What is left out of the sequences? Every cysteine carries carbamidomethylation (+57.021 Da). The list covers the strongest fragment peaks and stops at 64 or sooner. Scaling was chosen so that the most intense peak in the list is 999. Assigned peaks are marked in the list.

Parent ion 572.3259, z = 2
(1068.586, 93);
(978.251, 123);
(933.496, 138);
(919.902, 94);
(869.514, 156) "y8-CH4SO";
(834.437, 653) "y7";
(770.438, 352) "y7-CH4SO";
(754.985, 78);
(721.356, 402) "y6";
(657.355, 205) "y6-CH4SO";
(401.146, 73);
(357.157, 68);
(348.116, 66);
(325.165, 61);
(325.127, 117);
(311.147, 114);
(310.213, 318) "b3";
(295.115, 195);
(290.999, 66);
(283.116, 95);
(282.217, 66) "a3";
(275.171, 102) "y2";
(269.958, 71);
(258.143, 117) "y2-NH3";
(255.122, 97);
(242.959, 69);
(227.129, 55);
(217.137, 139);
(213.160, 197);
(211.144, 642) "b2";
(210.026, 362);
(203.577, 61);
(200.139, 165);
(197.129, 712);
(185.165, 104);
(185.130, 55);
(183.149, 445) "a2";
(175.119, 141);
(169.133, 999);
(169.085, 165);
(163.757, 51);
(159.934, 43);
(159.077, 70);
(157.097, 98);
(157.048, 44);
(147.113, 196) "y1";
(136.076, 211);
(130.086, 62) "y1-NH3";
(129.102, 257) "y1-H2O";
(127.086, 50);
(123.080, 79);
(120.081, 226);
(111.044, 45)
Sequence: LPVLGEM[Oxidation]IQK 0.99
Modifications: oxidation on M7
Elemental formula: C51H90N12O15S
Calculated monoisotopic mass: 1142.6369 Da
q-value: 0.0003
Order taken from the database: L1-P2, G5-I8

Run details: Sample source (organism): Synechococcus elongatus PCC 7942 = FACHB-805. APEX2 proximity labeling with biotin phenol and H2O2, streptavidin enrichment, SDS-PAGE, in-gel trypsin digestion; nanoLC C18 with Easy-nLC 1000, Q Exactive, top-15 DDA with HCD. Sample details: strain: PCC 7942; material: cells; genotype: sucrose export strain (CscB-SPS); extract: streptavidin-enriched biotinylated proteins; comparison: RpaA-APEX2 bait versus parent strain without fusion. Digestion was done with trypsin. These spectra were measured on Q Exactive. Fragments with a clear isotope pattern were recalculated as singly charged ions.